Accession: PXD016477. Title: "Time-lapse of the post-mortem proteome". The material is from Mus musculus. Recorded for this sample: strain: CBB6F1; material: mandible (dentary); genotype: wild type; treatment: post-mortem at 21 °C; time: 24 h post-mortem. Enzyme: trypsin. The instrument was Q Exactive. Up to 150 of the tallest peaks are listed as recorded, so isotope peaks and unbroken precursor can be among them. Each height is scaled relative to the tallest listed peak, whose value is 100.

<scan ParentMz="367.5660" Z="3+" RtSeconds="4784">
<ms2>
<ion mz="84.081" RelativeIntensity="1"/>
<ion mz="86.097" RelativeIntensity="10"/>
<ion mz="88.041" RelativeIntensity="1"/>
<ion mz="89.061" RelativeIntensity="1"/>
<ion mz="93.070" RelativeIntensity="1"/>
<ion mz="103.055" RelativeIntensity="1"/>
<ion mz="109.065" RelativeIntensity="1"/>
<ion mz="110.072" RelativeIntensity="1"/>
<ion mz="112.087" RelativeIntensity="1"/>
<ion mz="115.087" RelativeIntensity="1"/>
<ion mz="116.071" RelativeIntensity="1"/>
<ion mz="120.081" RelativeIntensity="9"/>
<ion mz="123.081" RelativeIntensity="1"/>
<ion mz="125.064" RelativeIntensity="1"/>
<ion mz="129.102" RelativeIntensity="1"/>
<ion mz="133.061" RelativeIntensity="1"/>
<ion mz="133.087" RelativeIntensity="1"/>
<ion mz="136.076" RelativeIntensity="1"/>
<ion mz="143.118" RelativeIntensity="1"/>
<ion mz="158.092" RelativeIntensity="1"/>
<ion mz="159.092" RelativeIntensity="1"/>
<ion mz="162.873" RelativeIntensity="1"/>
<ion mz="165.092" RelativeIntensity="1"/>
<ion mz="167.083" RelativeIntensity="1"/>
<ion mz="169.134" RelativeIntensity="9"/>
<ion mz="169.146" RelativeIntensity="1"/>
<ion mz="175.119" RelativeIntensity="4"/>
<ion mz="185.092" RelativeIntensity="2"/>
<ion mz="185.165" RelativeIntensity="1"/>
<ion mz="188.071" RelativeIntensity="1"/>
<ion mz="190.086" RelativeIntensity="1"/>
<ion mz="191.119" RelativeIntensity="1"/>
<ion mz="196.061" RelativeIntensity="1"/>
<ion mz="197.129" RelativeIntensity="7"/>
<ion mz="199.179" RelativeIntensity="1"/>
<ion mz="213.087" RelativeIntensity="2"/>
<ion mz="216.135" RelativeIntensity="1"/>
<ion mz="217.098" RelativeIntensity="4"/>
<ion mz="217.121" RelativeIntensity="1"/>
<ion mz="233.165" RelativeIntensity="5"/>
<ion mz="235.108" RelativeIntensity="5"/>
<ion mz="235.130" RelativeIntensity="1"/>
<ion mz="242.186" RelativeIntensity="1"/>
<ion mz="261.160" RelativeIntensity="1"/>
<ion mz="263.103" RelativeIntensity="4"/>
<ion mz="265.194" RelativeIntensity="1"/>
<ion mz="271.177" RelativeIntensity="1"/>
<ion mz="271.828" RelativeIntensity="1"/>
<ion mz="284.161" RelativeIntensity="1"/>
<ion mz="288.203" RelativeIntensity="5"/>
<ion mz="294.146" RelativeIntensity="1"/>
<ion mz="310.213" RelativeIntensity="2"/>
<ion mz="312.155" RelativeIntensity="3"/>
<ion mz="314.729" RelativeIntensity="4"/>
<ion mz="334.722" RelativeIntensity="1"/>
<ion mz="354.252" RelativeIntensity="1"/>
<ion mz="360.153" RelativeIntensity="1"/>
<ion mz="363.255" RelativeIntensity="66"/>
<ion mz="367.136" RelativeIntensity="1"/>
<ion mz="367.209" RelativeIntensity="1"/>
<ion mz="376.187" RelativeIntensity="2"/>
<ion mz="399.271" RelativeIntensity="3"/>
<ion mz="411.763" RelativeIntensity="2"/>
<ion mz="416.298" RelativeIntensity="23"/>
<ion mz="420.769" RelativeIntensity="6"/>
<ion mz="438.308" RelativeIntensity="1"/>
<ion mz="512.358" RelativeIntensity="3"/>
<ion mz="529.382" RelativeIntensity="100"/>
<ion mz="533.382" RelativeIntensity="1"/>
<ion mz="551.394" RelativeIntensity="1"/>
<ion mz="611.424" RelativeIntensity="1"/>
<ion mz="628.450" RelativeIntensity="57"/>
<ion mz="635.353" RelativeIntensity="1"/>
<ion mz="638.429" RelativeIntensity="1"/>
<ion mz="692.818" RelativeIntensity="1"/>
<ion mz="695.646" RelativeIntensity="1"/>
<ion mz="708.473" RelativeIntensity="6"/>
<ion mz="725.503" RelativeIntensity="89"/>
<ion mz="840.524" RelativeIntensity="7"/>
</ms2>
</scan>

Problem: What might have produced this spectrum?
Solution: LFDPVIKLR (confidence 0.99)

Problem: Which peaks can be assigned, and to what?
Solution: 84.081 Imm-K-17 | 86.097 Imm-L/I | 112.087 Imm-R-17 | 120.081 Imm-F | 158.092 y1-17 | 169.134 internal PV-28 | 175.119 y1 | 185.092 internal DP-28 | 197.129 internal PV | 213.087 internal DP | 233.165 a2 | 235.108 internal FD-28 | 242.186 internal IK | 261.160 b2 | 263.103 internal FD | 265.194 y4^2 | 271.177 y2-17 | 288.203 y2 | 310.213 internal PVI | 312.155 internal DPV | 314.729 y5^2 | 360.153 internal FDP | 363.255 y6^2 | 376.187 b3 | 399.271 y3-17 | 411.763 y7-18^2 | 416.298 y3 | 420.769 y7^2 | 438.308 internal PVIK | 512.358 y4-17 | 529.382 y4 | 551.394 internal PVIKL | 611.424 y5-17 | 628.450 y5 | 708.473 y6-17 | 725.503 y6 | 840.524 y7